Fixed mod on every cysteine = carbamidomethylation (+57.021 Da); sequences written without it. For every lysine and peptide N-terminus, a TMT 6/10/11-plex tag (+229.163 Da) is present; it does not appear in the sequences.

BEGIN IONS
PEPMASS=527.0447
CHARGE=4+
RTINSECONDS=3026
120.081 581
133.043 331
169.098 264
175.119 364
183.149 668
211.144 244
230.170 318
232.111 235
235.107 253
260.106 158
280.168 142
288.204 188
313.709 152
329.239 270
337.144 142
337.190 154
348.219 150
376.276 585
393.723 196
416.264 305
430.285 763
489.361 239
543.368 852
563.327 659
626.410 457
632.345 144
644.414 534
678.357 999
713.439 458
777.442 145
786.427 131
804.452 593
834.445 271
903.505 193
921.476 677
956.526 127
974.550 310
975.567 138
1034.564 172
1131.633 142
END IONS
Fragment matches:
mz,ion
120.081,imm. F
133.043,imm. C(cam)
169.098,int(AP)
175.119,y1
183.149,int(PL-28)
211.144,int(PL)
230.170,cleaved tag
232.111,int(CV-28)
260.106,int(CV)
288.204,y2
329.239,b1
416.264,y3
430.285,b2
543.368,b3
563.327,y4
626.410,b4-18
644.414,b4
678.357,y5
786.427,b5-18
804.452,b5
834.445,y7
903.505,b6
921.476,y8
956.526,b7-18
974.550,b7
1034.564,y9
1131.633,y10
Assignment: VTLTCVAPLSGVDFQLR (very strong)
Elemental formula: C91[13C]4H158N23[15N]O27S; Theoretical neutral mass: 2104.1554 Da; Mass error: -2.7 ppm; Intensity explained: 79%; Species: Homo sapiens; Observed mass: 2104.150 Da; Residues whose order the peaks leave open: G11-V12

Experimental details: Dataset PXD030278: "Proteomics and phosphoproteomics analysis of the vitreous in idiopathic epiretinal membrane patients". The sample was taken from Homo sapiens. Conditions of this sample: material: vitreous humor. The sample was digested using trypsin. Data were collected with HCD fragmentation on Orbitrap Exploris 480.